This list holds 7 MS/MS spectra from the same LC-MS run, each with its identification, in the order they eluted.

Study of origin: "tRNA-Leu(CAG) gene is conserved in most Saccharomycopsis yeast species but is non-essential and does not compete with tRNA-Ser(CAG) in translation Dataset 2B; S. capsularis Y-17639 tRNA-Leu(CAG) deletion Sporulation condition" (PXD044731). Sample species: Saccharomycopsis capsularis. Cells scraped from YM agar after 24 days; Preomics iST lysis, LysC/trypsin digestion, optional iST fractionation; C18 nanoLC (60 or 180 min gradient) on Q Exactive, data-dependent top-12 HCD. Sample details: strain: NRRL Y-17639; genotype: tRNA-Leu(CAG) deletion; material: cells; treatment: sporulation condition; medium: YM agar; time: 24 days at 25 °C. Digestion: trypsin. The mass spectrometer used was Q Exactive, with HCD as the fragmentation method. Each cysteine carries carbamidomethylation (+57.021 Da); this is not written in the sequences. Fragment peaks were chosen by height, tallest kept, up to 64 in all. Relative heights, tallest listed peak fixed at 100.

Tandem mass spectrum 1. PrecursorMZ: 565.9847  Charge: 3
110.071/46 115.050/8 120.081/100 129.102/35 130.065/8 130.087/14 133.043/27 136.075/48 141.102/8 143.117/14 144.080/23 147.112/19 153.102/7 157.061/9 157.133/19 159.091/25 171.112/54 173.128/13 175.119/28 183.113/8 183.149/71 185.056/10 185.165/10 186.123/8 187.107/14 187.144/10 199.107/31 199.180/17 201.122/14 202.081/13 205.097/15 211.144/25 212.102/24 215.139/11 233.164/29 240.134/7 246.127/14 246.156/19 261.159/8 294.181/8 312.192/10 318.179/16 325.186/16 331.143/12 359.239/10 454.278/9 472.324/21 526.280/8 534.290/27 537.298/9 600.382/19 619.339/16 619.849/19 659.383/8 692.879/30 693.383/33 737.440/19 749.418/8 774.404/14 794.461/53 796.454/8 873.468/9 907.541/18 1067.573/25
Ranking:
- TPIFGICLGHQLIAR | 99%
Order not shown by the fragments: T1-P2, G5-I6
Labelled peaks:
110.071/46[immonium H] 115.050/8[?] 120.081/100[immonium F] 129.102/35[?] 130.065/8[?] 130.087/14[?] 133.043/27[immonium C(cam)] 136.075/48[?] 141.102/8[?] 143.117/14[?] 144.080/23[?] 147.112/19[?] 153.102/7[?] 157.061/9[?] 157.133/19[?] 159.091/25[?] 171.112/54[a2+] 173.128/13[?] 175.119/28[y1+] 183.113/8[?] 183.149/71[int. PI-CO] 185.056/10[?] 185.165/10[?] 186.123/8[?] 187.107/14[?] 187.144/10[?] 199.107/31[b2+] 199.180/17[?] 201.122/14[?] 202.081/13[?] 205.097/15[int. FG] 211.144/25[int. PI] 212.102/24[?] 215.139/11[?] 233.164/29[int. IF-CO] 240.134/7[?] 246.127/14[?] 246.156/19[y2+] 261.159/8[int. IF] 294.181/8[b3-H2O+] 312.192/10[b3+] 318.179/16[int. IFG] 325.186/16[?] 331.143/12[int. GIC] 359.239/10[y3+] 454.278/9[y8++] 472.324/21[y4+] 526.280/8[?] 534.290/27[y9++] 537.298/9[?] 600.382/19[y5+] 619.339/16[y11++] 619.849/19[?] 659.383/8[?] 692.879/30[y12++] 693.383/33[y12++ M+1] 737.440/19[y6+] 749.418/8[y13++] 774.404/14[?] 794.461/53[y7+] 796.454/8[?] 873.468/9[?] 907.541/18[y8+] 1067.573/25[y9+]

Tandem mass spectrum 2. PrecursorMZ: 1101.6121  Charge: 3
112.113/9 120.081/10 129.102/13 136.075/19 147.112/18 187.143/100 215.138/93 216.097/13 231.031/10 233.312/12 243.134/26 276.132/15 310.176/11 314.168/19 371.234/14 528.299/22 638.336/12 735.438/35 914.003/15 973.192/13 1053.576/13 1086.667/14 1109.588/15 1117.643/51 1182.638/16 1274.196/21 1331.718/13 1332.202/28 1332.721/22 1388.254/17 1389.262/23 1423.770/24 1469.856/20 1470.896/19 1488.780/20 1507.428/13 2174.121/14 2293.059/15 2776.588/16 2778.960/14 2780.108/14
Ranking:
- TLLEAIDAIEPPTRPTDKPLRLPLQDVYK | 90%
Order not shown by the fragments: T1-L2, L3-E4, A8-E10, P11-D17, K18-V27
Labelled peaks:
112.113/9[?] 120.081/10[?] 129.102/13[y1-H2O+] 136.075/19[immonium Y] 147.112/18[y1+] 187.143/100[a2+] 215.138/93[b2+] 216.097/13[?] 231.031/10[?] 233.312/12[?] 243.134/26[?] 276.132/15[?] 310.176/11[y2+] 314.168/19[int. LEA] 371.234/14[?] 528.299/22[b5+] 638.336/12[?] 735.438/35[y12++] 914.003/15[?] 973.192/13[?] 1053.576/13[?] 1086.667/14[?] 1109.588/15[?] 1117.643/51[y19++] 1182.638/16[?] 1274.196/21[y22++] 1331.718/13[y23++] 1332.202/28[?] 1332.721/22[?] 1388.254/17[y24++] 1389.262/23[?] 1423.770/24[y25++] 1469.856/20[y12+] 1470.896/19[?] 1488.780/20[b27-NH3++] 1507.428/13[?] 2174.121/14[?] 2293.059/15[?] 2776.588/16[?] 2778.960/14[?] 2780.108/14[?]

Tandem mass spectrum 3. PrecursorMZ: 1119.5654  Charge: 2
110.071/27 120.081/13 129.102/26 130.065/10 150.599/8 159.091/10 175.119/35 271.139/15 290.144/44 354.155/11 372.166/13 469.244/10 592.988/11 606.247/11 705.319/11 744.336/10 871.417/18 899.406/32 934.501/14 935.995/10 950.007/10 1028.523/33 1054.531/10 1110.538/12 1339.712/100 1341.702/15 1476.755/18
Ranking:
- GVNWASFHPTLPLIVSGGDDR | 90%
Order not shown by the fragments: G1-N3, W4-F7, P9-L11, P12-I14, S16-D19
Labelled peaks:
110.071/27[immonium H] 120.081/13[immonium F] 129.102/26[a2+] 130.065/10[?] 150.599/8[?] 159.091/10[immonium W] 175.119/35[y1+] 271.139/15[b3+] 290.144/44[y2+] 354.155/11[?] 372.166/13[int. NWA] 469.244/10[?] 592.988/11[?] 606.247/11[y6+] 705.319/11[y7+] 744.336/10[b7-H2O+] 871.417/18[a8+] 899.406/32[b8+] 934.501/14[?] 935.995/10[?] 950.007/10[?] 1028.523/33[y10+] 1054.531/10[?] 1110.538/12[p-H2O++] 1339.712/100[y13+] 1341.702/15[?] 1476.755/18[y14+]

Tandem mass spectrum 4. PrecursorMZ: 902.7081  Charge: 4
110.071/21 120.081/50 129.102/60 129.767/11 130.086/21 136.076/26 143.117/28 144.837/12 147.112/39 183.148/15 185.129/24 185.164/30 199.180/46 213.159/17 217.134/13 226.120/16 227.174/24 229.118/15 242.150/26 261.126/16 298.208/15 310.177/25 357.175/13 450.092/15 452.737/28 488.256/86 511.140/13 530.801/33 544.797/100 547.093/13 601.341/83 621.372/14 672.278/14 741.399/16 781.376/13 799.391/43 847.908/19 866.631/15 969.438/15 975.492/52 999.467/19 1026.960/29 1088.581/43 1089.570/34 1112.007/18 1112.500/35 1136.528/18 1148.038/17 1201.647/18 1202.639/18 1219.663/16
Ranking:
- LM[Oxidation]SRPFGVALLIAGIDENGPQLYHAEPSGTFYK | 90%
Order not shown by the fragments: L1-M2, S3-V8, I12-A13, G14-I15, E17-N18, G19-Y23, A25-E26, P27-F31
Labelled peaks:
110.071/21[immonium H] 120.081/50[immonium F] 129.102/60[y1-H2O+] 129.767/11[?] 130.086/21[y1-NH3+] 136.076/26[immonium Y] 143.117/28[?] 144.837/12[?] 147.112/39[y1+] 183.148/15[?] 185.129/24[int. AL] 185.164/30[?] 199.180/46[int. LL-CO] 213.159/17[?] 217.134/13[?] 226.120/16[?] 227.174/24[int. LL] 229.118/15[int. ID] 242.150/26[int. QL] 261.126/16[b2+] 298.208/15[int. ALL] 310.177/25[y2+] 357.175/13[int. AGID] 450.092/15[?] 452.737/28[b8++] 488.256/86[b9++] 511.140/13[?] 530.801/33[?] 544.797/100[b10++] 547.093/13[?] 601.341/83[b11++] 621.372/14[?] 672.278/14[?] 741.399/16[b7-CH4SO+] 781.376/13[y7-H2O+] 799.391/43[y7+] 847.908/19[y15++] 866.631/15[?] 969.438/15[y17++] 975.492/52[b9+] 999.467/19[y9+] 1026.960/29[y18++] 1088.581/43[b10+] 1089.570/34[b21-H2O++] 1112.007/18[y20++] 1112.500/35[y20++ M+1] 1136.528/18[y10+] 1148.038/17[?] 1201.647/18[b11+] 1202.639/18[?] 1219.663/16[?]

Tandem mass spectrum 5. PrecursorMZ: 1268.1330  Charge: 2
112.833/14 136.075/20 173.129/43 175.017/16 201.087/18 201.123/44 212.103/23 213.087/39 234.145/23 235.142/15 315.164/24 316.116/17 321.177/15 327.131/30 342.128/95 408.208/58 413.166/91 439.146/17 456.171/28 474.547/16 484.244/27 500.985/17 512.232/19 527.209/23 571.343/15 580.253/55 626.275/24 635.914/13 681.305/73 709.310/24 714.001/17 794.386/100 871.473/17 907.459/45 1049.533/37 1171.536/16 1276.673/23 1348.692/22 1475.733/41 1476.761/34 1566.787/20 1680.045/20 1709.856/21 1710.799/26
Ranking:
- SINPDEAVAYGAAVQAAILTGDSSSK | 90%
Order not shown by the fragments: S1-I2, P4-V8, A9-A13, V14-Q15, G21-D22, S25-K26
Labelled peaks:
112.833/14[?] 136.075/20[immonium Y] 173.129/43[a2+] 175.017/16[?] 201.087/18[int. EA] 201.123/44[b2+] 212.103/23[int. NP] 213.087/39[int. PD] 234.145/23[y2+] 235.142/15[?] 315.164/24[b3+] 316.116/17[?] 321.177/15[y3+] 327.131/30[int. NPD] 342.128/95[int. PDE] 408.208/58[y4+] 413.166/91[int. PDEA] 439.146/17[?] 456.171/28[int. NPDE] 474.547/16[?] 484.244/27[?] 500.985/17[?] 512.232/19[int. PDEAV] 527.209/23[?] 571.343/15[?] 580.253/55[y6+] 626.275/24[?] 635.914/13[?] 681.305/73[y7+] 709.310/24[b7-H2O+] 714.001/17[?] 794.386/100[y8+] 871.473/17[?] 907.459/45[y9+] 1049.533/37[y11+] 1171.536/16[b12-NH3+] 1276.673/23[y13+] 1348.692/22[?] 1475.733/41[?] 1476.761/34[?] 1566.787/20[?] 1680.045/20[?] 1709.856/21[y18+] 1710.799/26[?]

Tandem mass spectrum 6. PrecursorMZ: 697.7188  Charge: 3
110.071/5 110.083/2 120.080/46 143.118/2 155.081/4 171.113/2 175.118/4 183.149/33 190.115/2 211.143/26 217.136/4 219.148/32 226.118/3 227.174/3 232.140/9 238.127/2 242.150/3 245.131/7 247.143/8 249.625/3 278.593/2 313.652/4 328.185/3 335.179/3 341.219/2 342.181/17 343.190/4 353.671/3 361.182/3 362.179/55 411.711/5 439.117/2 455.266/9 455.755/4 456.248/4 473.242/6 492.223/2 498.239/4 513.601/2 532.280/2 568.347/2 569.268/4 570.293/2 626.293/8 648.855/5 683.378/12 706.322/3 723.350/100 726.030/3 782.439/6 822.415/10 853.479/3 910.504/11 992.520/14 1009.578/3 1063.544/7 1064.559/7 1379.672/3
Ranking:
- FVPIMLLDVAGLVPGAHEGR | 99%
Order not shown by the fragments: F1-V2, P3-V9, G11-L12
Labelled peaks:
110.071/5[immonium H] 110.083/2[?] 120.080/46[immonium F] 143.118/2[int. VA-CO] 155.081/4[int. PG] 171.113/2[int. VA] 175.118/4[y1+] 183.149/33[int. PI-CO] 190.115/2[?] 211.143/26[int. PI] 217.136/4[int. IM-CO] 219.148/32[a2+] 226.118/3[int. PGA] 227.174/3[int. LL] 232.140/9[y2+] 238.127/2[?] 242.150/3[int. AGL] 245.131/7[int. IM] 247.143/8[b2+] 249.625/3[y4++] 278.593/2[?] 313.652/4[y6++] 328.185/3[int. LDV] 335.179/3[?] 341.219/2[?] 342.181/17[int. PIM] 343.190/4[?] 353.671/3[y7-NH3++] 361.182/3[y3+] 362.179/55[y7++] 411.711/5[y8++] 439.117/2[?] 455.266/9[int. PIML] 455.755/4[?] 456.248/4[?] 473.242/6[int. MLLD] 492.223/2[?] 498.239/4[y4+] 513.601/2[?] 532.280/2[y11++] 568.347/2[int. PIMLL] 569.268/4[y5+] 570.293/2[?] 626.293/8[y6+] 648.855/5[?] 683.378/12[b6-H2O+] 706.322/3[y7-NH3+] 723.350/100[y7+] 726.030/3[?] 782.439/6[?] 822.415/10[y8+] 853.479/3[?] 910.504/11[?] 992.520/14[y10+] 1009.578/3[?] 1063.544/7[y11+] 1064.559/7[?] 1379.672/3[?]

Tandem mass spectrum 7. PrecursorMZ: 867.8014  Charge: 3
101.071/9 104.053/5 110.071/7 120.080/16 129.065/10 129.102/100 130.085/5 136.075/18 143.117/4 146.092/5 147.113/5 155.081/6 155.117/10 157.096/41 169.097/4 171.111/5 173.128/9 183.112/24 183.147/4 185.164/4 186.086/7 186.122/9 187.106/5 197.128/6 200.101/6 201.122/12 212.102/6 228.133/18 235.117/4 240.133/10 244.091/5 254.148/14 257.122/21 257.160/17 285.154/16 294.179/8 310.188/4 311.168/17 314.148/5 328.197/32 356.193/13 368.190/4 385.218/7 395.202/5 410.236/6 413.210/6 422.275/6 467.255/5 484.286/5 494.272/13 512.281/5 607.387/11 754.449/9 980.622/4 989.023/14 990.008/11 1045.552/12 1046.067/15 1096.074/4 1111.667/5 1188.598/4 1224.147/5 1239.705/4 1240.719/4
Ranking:
- GVAGAGVISMYDQLQMILFGKKFK | 99%
Order not shown by the fragments: G1-V2, S9-L14, G20-K21
Labelled peaks:
101.071/9[immonium Q] 104.053/5[immonium M] 110.071/7[?] 120.080/16[immonium F] 129.065/10[int. AG] 129.102/100[a2+] 130.085/5[y1-NH3+] 136.075/18[immonium Y] 143.117/4[int. VA-CO] 146.092/5[?] 147.113/5[y1+] 155.081/6[?] 155.117/10[?] 157.096/41[b2+] 169.097/4[?] 171.111/5[int. VA] 173.128/9[int. IS-CO] 183.112/24[int. IS-H2O] 183.147/4[?] 185.164/4[?] 186.086/7[int. GAG] 186.122/9[int. GK] 187.106/5[?] 197.128/6[?] 200.101/6[int. AGA] 201.122/12[int. IS] 212.102/6[?] 228.133/18[b3+] 235.117/4[?] 240.133/10[?] 244.091/5[int. DQ] 254.148/14[?] 257.122/21[int. AGAG] 257.160/17[a4+] 285.154/16[b4+] 294.179/8[y2+] 310.188/4[?] 311.168/17[?] 314.148/5[?] 328.197/32[a5+] 356.193/13[b5+] 368.190/4[?] 385.218/7[a6+] 395.202/5[b6-H2O+] 410.236/6[?] 413.210/6[b6+] 422.275/6[y3+] 467.255/5[?] 484.286/5[a7+] 494.272/13[b7-H2O+] 512.281/5[b7+] 607.387/11[y5+] 754.449/9[y6+] 980.622/4[y8+] 989.023/14[y16++] 990.008/11[?] 1045.552/12[y17++] 1046.067/15[?] 1096.074/4[?] 1111.667/5[y9+] 1188.598/4[?] 1224.147/5[?] 1239.705/4[y10+] 1240.719/4[?]